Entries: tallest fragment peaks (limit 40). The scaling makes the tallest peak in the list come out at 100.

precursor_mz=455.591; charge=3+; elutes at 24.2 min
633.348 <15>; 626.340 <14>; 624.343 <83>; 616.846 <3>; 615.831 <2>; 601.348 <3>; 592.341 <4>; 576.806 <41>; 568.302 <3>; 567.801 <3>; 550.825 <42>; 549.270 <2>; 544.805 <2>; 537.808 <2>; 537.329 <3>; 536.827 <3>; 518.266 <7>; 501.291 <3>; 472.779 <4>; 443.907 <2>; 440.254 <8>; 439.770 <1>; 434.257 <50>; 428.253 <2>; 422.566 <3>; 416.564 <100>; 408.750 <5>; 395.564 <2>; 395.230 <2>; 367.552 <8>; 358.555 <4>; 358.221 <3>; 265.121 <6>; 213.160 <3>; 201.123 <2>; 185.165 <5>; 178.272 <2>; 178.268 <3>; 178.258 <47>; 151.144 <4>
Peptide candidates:
- IVGRPRHQGVM(ox)V [0.99]
Mods: oxidation on M11
Chemical formula: C58H101N21O15S
Theoretical neutral mass: 1363.7507 Da
Share of listed intensity explained: 53%
Cleavages seen: 7 of 11
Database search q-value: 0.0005
Residues the ladder does not order: G3-H7
Ions assigned:
| m/z | ion |
|---|---|
| 624.343 | b11++ |
| 434.257 | parent-CH4SO+++ |
| 550.825 | b10++ |
| 576.806 | y10++ |
| 626.340 | y11++ |
| 265.121 | y2 |
| 408.750 | b7++ |
| 185.165 | a2 |
| 472.779 | b8++ |
| 213.160 | b2 |
| 501.291 | b9++ |
| 544.805 | y10-CH4SO++ |
| 615.831 | b11-NH3++ |
| 201.123 | y2-CH4SO |
| 549.270 | y5 |

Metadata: This one is from Homo sapiens. Recorded for this sample: material: brain tumor tissue; clinical group: medulloblastoma; extract: HLA class I immunoprecipitation (W6/32). No digest: the peptides were measured without adding a protease. Recorded with CID fragmentation (instrument: Orbitrap Fusion Lumos).